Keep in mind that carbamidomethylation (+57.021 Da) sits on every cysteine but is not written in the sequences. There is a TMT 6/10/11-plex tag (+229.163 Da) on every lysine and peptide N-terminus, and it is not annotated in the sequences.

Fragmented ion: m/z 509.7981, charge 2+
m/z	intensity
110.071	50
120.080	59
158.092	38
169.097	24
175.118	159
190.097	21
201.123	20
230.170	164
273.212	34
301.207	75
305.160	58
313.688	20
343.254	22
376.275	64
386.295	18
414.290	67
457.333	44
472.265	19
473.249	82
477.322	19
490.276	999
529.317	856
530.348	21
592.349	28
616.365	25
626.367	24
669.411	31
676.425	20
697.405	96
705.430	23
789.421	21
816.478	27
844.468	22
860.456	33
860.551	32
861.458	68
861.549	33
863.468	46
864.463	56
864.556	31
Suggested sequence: ALDPAFR
ID confidence: very high, 99%
PTMs: only the fixed ones
Theoretical neutral mass: 1017.5810 Da
Mass error: +0.6 ppm
Cleavages seen: 6 of 6
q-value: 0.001
Taxon: Felis catus
Residues whose order the peaks leave open: none
Identified fragments:
| m/z | ion |
|---|---|
| 175.118 | y1 |
| 490.276 | y4 |
| 301.207 | b1 |
| 414.290 | b2 |
| 529.317 | b3 |
| 626.367 | b4 |
| 697.405 | b5 |
| 844.468 | b6 |
| 158.092 | y1-NH3 |
| 305.160 | y2-NH3 |
| 472.265 | y4-H2O |
| 473.249 | y4-NH3 |
| 273.212 | a1 |
| 386.295 | a2 |
| 669.411 | a5 |
| 816.478 | a6 |
| 169.097 | internal PA |
| 120.080 | imm F |
| 230.170 | whole tag |

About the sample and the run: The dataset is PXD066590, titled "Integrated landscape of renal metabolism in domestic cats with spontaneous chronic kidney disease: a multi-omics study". organism=Felis catus. Experimental condition: material: kidney cortex. Digestion was done with trypsin. Spectra were acquired on Orbitrap Fusion Lumos.